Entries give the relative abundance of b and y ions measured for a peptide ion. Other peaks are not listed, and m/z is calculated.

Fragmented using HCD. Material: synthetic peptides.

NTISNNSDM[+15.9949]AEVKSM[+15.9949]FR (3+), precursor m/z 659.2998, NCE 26
175.119|0.6 "y1";
216.098|23.6 "b2";
329.182|7.5 "b3";
416.214|2.0 "b4";
556.255|3.4 "y4";
565.770|3.1 "y9++";
623.284|4.1 "y10++";
644.300|1.1 "b6";
666.800|8.6 "y11++";
684.350|2.3 "y5";
723.821|9.7 "y12++";
780.843|17.9 "y13++";
783.418|1.4 "y6";
824.359|100.0 "y14++";
880.901|43.5 "y15++";
931.425|1.4 "y16++";
983.498|0.7 "y8";
1130.533|1.4 "y9"

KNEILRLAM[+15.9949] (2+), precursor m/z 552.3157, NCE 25
166.053|15.7 "y1";
237.090|8.5 "y2";
243.145|8.4 "b2";
350.174|2.5 "y3";
372.188|9.1 "b3";
469.793|26.6 "b8++";
485.272|5.9 "b4";
488.268|6.2 "y8++";
506.276|12.3 "y4";
598.356|3.2 "b5";
619.360|26.2 "y5";
732.444|21.7 "y6";
754.457|4.6 "b6";
861.486|37.1 "y7";
867.541|5.3 "b7";
938.578|8.3 "b8";
975.529|100.0 "y8"

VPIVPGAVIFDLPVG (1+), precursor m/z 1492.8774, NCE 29
310.213|68.4 "b3";
409.281|42.8 "b4";
634.392|41.2 "b7";
733.461|69.4 "b8";
846.545|61.4 "b9";
1084.604|82.8 "y11";
1108.640|100.0 "b11";
1221.724|68.7 "b12"

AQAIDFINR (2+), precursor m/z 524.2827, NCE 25
175.119|2.9 "y1";
200.103|57.6 "b2";
271.140|34.6 "b3";
289.162|6.0 "y2";
384.224|3.0 "b4";
402.246|2.8 "y3";
488.764|2.8 "y8++";
549.314|12.6 "y4";
664.341|43.9 "y5";
777.425|30.8 "y6";
848.462|100.0 "y7"

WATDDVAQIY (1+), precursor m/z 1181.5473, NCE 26
182.081|3.8 "y1";
258.124|5.4 "b2";
295.165|4.0 "y2";
359.171|4.2 "b3";
423.224|6.1 "y3";
474.198|12.6 "b4";
494.261|3.4 "y4";
589.225|26.9 "b5";
593.329|2.2 "y5";
688.294|51.9 "b6";
759.331|43.7 "b7";
823.383|1.4 "y7";
887.389|91.6 "b8";
924.431|2.4 "y8";
1000.473|100.0 "b9"

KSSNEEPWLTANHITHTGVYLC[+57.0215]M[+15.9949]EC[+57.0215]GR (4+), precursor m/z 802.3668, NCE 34
175.119|39.8 "y1";
216.134|11.9 "b2";
232.140|14.8 "y2";
392.171|35.2 "y3";
414.643|21.3 "y6++";
471.186|18.6 "y7++";
521.214|31.3 "y4";
546.252|27.5 "b5";
615.967|10.9 "b16+++";
649.650|14.4 "b17+++";
668.249|36.0 "y5";
668.657|59.6 "b18+++";
675.294|66.1 "b6";
701.680|45.5 "b19+++";
747.852|15.0 "b13++";
772.347|21.4 "b7";
804.394|19.7 "b14++";
828.280|100.0 "y6";
854.918|18.2 "b15++";
923.448|18.2 "b16++";
925.411|14.5 "y15++";
941.364|57.0 "y7";
958.427|79.5 "b8";
1002.482|23.3 "b18++";
1052.016|28.5 "b19++";
1068.475|23.8 "y18++";
1071.510|27.1 "b9";
1104.427|39.4 "y8";
1125.017|17.5 "y19++";
1133.548|15.3 "b20++"

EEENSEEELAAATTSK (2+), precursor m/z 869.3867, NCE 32
147.113|8.7 "y1";
234.145|28.5 "y2";
259.092|50.6 "b2";
335.193|40.5 "y3";
388.135|18.4 "b3";
436.240|66.6 "y4";
502.178|5.6 "b4";
507.277|71.1 "y5";
578.314|86.6 "y6";
589.210|12.4 "b5";
649.352|100.0 "y7";
718.253|5.4 "b6";
762.436|57.6 "y8";
847.295|3.7 "b7";
891.478|56.2 "y9";
976.338|2.7 "b8";
1020.521|75.2 "y10";
1089.422|1.3 "b9";
1149.563|42.7 "y11";
1160.459|1.8 "b10";
1236.595|45.7 "y12";
1350.638|25.1 "y13";
1479.681|10.7 "y14"

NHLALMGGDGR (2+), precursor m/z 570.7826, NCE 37
175.119|21.5 "y1";
232.140|59.8 "y2";
252.109|100.0 "b2";
365.193|33.3 "b3";
436.230|12.8 "b4";
461.210|17.3 "y5";
513.761|5.5 "y10++";
592.251|22.5 "y6";
705.335|30.2 "y7";
776.372|75.7 "y8";
889.456|54.7 "y9"

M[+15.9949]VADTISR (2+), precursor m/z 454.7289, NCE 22
175.119|2.3 "y1";
247.111|34.1 "b2";
262.151|7.2 "y2";
318.148|11.5 "b3";
331.677|0.4 "y6++";
375.235|5.7 "y3";
433.175|3.4 "b4";
476.283|9.8 "y4";
534.223|0.5 "b5";
591.310|28.3 "y5";
647.307|0.4 "b6";
662.347|100.0 "y6";
761.415|8.8 "y7"

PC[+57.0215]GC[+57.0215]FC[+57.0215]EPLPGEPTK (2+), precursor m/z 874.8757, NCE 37
147.113|26.3 "y1";
248.160|21.5 "y2";
258.091|31.8 "b2";
315.112|17.1 "b3";
345.213|91.3 "y3";
474.256|4.6 "y4";
475.143|19.8 "b4";
531.277|6.7 "y5";
622.211|7.4 "b5";
628.330|100.0 "y6";
741.414|5.1 "y7";
782.242|4.4 "b6";
838.467|20.1 "y8";
911.284|8.6 "b7";
967.509|3.2 "y9";
1008.337|3.1 "b8";
1121.421|3.5 "b9";
1127.540|3.2 "y10"

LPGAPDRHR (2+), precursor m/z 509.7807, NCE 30
175.119|64.6 "y1";
312.178|12.4 "y2";
404.712|40.6 "y7++";
453.239|100.0 "y8++";
468.279|39.7 "y3";
551.282|18.6 "b6";
808.417|14.3 "y7";
844.442|31.1 "b8"

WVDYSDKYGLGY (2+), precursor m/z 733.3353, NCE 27
182.081|17.7 "y1";
239.103|27.8 "y2";
286.155|36.6 "b2";
352.187|2.0 "y3";
401.182|20.9 "b3";
409.208|1.8 "y4";
533.248|0.8 "y9++";
564.245|3.7 "b4";
572.271|5.2 "y5";
642.798|1.3 "b11++";
651.277|1.9 "b5";
700.366|9.3 "y6";
766.304|2.0 "b6";
815.393|13.1 "y7";
894.399|1.7 "b7";
902.425|34.8 "y8";
1057.463|3.2 "b8";
1065.489|27.8 "y9";
1114.484|5.4 "b9";
1180.516|100.0 "y10";
1227.568|8.7 "b10";
1279.584|17.9 "y11";
1284.589|3.2 "b11"